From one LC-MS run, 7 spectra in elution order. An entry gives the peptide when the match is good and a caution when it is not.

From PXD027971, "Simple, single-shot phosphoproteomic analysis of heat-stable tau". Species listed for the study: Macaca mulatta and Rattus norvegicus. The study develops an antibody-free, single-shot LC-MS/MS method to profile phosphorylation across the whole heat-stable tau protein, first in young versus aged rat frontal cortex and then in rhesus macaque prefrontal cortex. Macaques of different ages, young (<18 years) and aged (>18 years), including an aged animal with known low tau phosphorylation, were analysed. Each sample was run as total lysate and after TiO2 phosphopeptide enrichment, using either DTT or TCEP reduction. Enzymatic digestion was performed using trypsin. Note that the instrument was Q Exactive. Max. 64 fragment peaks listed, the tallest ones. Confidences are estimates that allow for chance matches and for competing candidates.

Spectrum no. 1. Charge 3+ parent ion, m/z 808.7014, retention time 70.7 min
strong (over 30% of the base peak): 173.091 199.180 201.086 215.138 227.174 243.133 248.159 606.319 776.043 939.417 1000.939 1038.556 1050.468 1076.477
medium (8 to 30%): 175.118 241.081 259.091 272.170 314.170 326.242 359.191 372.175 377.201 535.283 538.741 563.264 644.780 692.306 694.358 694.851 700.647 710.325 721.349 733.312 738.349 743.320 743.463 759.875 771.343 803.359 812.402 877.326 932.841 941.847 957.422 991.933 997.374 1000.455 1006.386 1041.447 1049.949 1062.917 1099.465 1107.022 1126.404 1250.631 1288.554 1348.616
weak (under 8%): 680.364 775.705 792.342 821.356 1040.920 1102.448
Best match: ILVS(ph)SSRPQ(deam)SPDHMSDASVSSR
Confidence in the match: 90%
Elemental formula: C95H159N30O40PS | Calculated mass: 2423.0788 Da | Share of listed intensity explained: 54% | Protein: CRACD like (Cracdl, A0A8I6AQQ3) | Order not shown by the fragments: S4-S10, P11-D12, M14-S15, S18-S21
Labelled peaks: y1 = 175.118, y5 = 535.283, y6 = 606.319, y7 = 721.349, y9 = 939.417, y10 = 1076.477, y10(2+) = 538.741, y12 = 1288.554, y12(2+) = 644.780, y20(2+) = 1099.465, y20(3+) = 733.312, b2 = 227.174, b3 = 326.242, b12 = 1348.616, y15-H2O(2+) = 792.342, y18-H2O(2+) = 957.422, y19-H3PO4(2+) = 1000.939, y19-H2O(2+) = 1040.920, y20-H3PO4(2+) = 1050.468, y21-H3PO4(2+) = 1107.022, b10-H3PO4 = 1038.556, b12-H3PO4 = 1250.631, b13-H3PO4(2+) = 694.358, b14-H3PO4(2+) = 759.875, a2 = 199.180, precursor-H3PO4(3+) = 776.043

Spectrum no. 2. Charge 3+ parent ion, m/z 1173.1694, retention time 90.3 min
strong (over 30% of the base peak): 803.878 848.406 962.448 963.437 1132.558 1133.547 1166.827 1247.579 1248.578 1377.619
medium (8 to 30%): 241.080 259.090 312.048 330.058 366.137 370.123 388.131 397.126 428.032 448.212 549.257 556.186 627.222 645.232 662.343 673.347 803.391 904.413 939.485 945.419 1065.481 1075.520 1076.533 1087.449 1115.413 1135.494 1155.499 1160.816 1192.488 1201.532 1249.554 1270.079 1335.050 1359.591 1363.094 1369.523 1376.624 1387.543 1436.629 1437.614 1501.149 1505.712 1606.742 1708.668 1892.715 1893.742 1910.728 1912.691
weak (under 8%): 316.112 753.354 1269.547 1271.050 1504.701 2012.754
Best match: EEEEGAFGEHGSQGTYSDTKEN(deam)GINGELTSADR via the M+2 peak
Confidence in the match: 85%
Next best: EEEEGAFGEHGSQGTYSDTKENGIN(deam)GELTSADR via the M+2 peak (5%)
Elemental formula: C143H215N41O63 | Calculated mass: 3514.4880 Da | Share of listed intensity explained: 59% | Protein: Microtubule-associated protein 2 (Map2, P15146) | Order not shown by the fragments: E4-A6, F7-E9, G11-Q13, G14-Y16, S17-D18, G26-E27, S30-R33
Labelled peaks, assuming the first: y4 = 448.212, y5 = 549.257, y6 = 662.343, y8 = 848.406, y9 = 962.448, y10 = 1075.520, y11 = 1132.558, y12 = 1247.579, y13 = 1376.624, y14 = 1504.701, y15(2+) = 803.391, y17(2+) = 904.413, y24(2+) = 1269.547, b2 = 259.090, b3 = 388.131, b6 = 645.232, b10 = 1115.413, b13 = 1387.543, b16 = 1708.668, b18 = 1910.728, b22(2+) = 1192.488, y9-NH3 = 945.419, y13-NH3 = 1359.591, b2-H2O = 241.080, b3-H2O = 370.123, b5-H2O = 556.186, b6-H2O = 627.222, b13-H2O = 1369.523, b18-H2O = 1892.715, precursor-NH3(3+) = 1166.827, EEG internal = 316.112, y10 isotope = 1076.533, y12 isotope = 1248.578, y13 isotope = 1377.619, y14 isotope = 1505.712

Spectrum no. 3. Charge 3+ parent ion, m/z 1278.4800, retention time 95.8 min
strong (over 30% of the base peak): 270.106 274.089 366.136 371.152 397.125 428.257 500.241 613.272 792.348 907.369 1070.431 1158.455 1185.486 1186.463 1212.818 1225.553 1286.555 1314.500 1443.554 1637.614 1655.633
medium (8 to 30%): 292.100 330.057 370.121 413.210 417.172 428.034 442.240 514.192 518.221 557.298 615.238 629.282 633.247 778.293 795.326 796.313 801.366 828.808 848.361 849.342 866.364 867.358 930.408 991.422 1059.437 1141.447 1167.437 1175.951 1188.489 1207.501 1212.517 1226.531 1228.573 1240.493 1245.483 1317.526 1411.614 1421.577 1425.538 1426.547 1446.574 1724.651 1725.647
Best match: TPGDFNYAYQKPES(ph)TTES(ph)PDEEDYDYESHEK via the M+2 peak
Confidence in the match: 45%
Next best: TPGDFNYAYQKPEST(ph)TES(ph)PDEEDYDYESHEK via the M+2 peak (25%); TPGDFNYAYQKPESTT(ph)ES(ph)PDEEDYDYESHEK via the M+2 peak (20%); TPGDFNYAY(ph)QKPESTTES(ph)PDEEDYDYESHEK via the M+2 peak (5%)
Protein: Microtubule-associated protein 1B (Map1b, P15205)
Labelled peaks, assuming the first: y3 = 413.210, y4 = 500.241, y5 = 629.282, y6 = 792.348, y7 = 907.369, y8 = 1070.431, y10 = 1314.500, y11 = 1443.554, y13 = 1655.633, b4 = 371.152, b5 = 518.221, b7 = 795.326, b8 = 866.364, y9-H2O = 1167.437, y11-H2O = 1425.538, y13-H2O = 1637.614, y14-H3PO4 = 1724.651, b6-NH3 = 615.238, b7-NH3 = 778.293, b8-H2O = 848.361, b8-NH3 = 849.342, PGD internal = 270.106, PGDF internal = 417.172, y11-H2O isotope = 1426.547, y14-H3PO4 isotope = 1725.647

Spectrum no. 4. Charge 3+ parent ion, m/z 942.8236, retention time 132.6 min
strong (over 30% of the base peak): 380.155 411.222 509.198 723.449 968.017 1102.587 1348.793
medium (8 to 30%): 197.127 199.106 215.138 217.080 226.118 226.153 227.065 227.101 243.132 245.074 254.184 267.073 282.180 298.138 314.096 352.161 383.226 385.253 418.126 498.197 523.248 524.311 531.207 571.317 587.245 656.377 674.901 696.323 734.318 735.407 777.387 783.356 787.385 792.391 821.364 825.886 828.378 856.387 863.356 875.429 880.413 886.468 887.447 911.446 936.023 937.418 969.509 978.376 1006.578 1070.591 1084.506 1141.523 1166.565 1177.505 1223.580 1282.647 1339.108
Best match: S(ph)VIEIPTAPM(ox)ENVPSAEIKPQIPIR via the M+1 peak
Confidence in the match: 75%
Next best: S(ph)VIEIPTAP(ox)MENVPSAEIKPQIPIR via the M+1 peak (15%)
Labelled peaks, assuming the first: y3 = 385.253, y6 = 723.449, y12 = 1348.793, y12(2+) = 674.901, y17(2+) = 968.017, y20(2+) = 1102.587, b2 = 267.073, b3 = 380.155, b4 = 509.198, y17-CH4SO(2+) = 936.023, y20-CH4SO(2+) = 1070.591, b3-H3PO4 = 282.180, b4-H3PO4 = 411.222, b5-H3PO4 = 524.311, b11-H3PO4 = 1166.565, a3 = 352.161, VP internal = 197.127, PT internal = 199.106, IE-CO internal = 215.138, PQ internal = 226.118, KP internal = 226.153, IE internal = 243.132, IPTA internal = 383.226, PM(ox)ENV internal = 587.245

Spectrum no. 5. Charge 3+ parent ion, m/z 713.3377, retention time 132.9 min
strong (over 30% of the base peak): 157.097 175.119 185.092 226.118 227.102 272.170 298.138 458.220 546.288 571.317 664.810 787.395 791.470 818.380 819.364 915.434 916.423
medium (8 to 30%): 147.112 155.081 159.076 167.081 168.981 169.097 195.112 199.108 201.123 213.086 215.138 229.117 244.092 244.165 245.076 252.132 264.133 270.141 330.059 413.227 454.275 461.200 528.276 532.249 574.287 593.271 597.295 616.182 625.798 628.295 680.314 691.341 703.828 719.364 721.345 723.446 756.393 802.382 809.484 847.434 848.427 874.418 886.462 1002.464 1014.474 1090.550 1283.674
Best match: QFVRYDNDAENPRMEPR via the M+1 peak
Confidence in the match: 30%
Next best: GTLEVAGASESKWMC(cam)SPGNR via the M+1 peak (15%); anything else (55%)
Labelled peaks, assuming the first: y1 = 175.119, y2 = 272.170, y4 = 532.249, y11(2+) = 664.810

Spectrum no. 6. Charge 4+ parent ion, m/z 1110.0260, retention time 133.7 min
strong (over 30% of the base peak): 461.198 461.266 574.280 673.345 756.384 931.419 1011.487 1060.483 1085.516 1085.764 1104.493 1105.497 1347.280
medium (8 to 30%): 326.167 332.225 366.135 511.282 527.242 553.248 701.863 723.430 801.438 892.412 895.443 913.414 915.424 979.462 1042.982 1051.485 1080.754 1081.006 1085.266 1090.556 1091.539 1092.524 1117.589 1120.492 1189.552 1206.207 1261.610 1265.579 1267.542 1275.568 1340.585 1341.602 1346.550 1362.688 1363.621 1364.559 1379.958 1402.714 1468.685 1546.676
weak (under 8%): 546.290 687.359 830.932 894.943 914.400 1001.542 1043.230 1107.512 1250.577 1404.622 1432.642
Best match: VAKPDLVHQEAVDKEESYES(ph)SGEHESLTMESLKPDEGKK via the M+1 peak
Confidence in the match: 35%
Next best: VAKPDLVHQEAVDKEES(ph)YESSGEHESLTMESLKPDEGKK via the M+1 peak (30%); VAKPDLVHQEAVDKEESYESS(ph)GEHESLTMESLKPDEGKK via the M+1 peak (10%); VAKPDLVHQEAVDKEESYESSGEHES(ph)LTMESLKPDEGKK via the M+1 peak (10%); anything else (15%)
Protein: Microtubule-associated protein 2 (Map2, P15146)
Labelled peaks, assuming the first: y3 = 332.225, y4 = 461.266, y6 = 673.345, y7 = 801.438, y9 = 1001.542, y12 = 1362.688, y17(2+) = 979.462, y19(2+) = 1051.485, b5 = 511.282, b7 = 723.430, b10 = 1117.589, b13 = 1402.714, b13(2+) = 701.863, b16(2+) = 894.943, y19-NH3(2+) = 1042.982, y23-H3PO4(2+) = 1275.568, y25-H3PO4(2+) = 1404.622, b18-NH3(2+) = 1011.487, b24-NH3(2+) = 1364.559, precursor-H3PO4(4+) = 1085.266, precursor-NH3(4+) = 1105.497, PDL internal = 326.167, MESL internal = 461.198, PDEGK internal = 527.242, b16(2+) isotope = 895.443, precursor-H3PO4(4+) isotope = 1085.516, precursor-H3PO4(4+) 2nd isotope = 1085.764

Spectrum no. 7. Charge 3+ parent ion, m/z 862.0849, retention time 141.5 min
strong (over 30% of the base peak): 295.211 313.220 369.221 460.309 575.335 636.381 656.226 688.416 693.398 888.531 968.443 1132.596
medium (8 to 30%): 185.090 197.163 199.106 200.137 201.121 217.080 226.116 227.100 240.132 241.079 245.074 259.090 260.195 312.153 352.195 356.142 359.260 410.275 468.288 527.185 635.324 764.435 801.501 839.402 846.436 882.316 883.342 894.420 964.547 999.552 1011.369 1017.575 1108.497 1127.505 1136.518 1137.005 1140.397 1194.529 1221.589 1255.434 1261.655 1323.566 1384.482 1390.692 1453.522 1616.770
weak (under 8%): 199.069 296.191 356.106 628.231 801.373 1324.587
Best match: KAIPPGCGDEPEEEDESILDTVIK
Confidence in the match: 99%
Elemental formula: C110H178N26O43S | Calculated mass: 2583.2262 Da | Share of listed intensity explained: 63% | Protein: Complexin-1 (Cplx1, P63041) | Order not shown by the fragments: K1-A2, P5-D9, P11-E12, I23-K24
Labelled peaks: y2 = 260.195, y3 = 359.260, y4 = 460.309, y5 = 575.335, y6 = 688.416, y7 = 801.501, y8 = 888.531, y9 = 1017.575, y10 = 1132.596, y11 = 1261.655, y12 = 1390.692, y14 = 1616.770, y21(2+) = 1136.518, b2 = 200.137, b3 = 313.220, b4 = 410.275, b9 = 839.402, b10 = 968.443, b12 = 1194.529, b13 = 1323.566, y9-H2O = 999.552, y21-H2O(2+) = 1127.505, b3-H2O = 295.211, b3-NH3 = 296.191, b17-H2O(2+) = 883.342, ES-H2O internal = 199.069, EP-CO internal = 199.106, SI internal = 201.121, ES internal = 217.080, EP internal = 227.100, EE-H2O internal = 241.079, DE internal = 245.074, EE internal = 259.090, EPE internal = 356.142, PPGCGD internal = 527.185